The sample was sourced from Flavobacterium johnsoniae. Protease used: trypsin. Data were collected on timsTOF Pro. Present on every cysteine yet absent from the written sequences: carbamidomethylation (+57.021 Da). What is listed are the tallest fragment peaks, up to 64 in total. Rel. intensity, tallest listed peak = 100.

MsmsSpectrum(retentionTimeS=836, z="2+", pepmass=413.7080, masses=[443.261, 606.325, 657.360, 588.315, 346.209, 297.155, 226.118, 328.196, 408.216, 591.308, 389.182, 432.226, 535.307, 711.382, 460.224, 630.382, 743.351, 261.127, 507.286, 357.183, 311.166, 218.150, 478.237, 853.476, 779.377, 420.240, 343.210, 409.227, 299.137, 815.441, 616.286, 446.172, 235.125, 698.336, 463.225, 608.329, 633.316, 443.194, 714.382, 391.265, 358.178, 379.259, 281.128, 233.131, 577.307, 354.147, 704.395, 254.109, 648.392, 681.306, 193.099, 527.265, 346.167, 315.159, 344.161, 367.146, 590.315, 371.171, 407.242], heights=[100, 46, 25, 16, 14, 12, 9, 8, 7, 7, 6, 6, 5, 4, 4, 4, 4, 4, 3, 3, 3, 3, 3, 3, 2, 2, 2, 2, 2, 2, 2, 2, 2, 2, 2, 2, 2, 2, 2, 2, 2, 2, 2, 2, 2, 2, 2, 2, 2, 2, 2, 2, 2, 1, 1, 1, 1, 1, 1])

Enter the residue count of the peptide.
7 amino acid residues.

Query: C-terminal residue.
Lysine, i.e. K.

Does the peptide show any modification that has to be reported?
No modification to report.

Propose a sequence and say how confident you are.
1) GYYPQAK (99%)

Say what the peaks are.
443.261: y(4) | 606.325: y(5) | 346.209: y(3) | 297.155: int PQA | 226.118: int PQ | 328.196: y(3)-H2O | 389.182: int YPQ | 218.150: y(2) | 193.099: a(2)

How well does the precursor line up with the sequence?
m/z calculated: 413.7083. Resulting error: -0.8 ppm.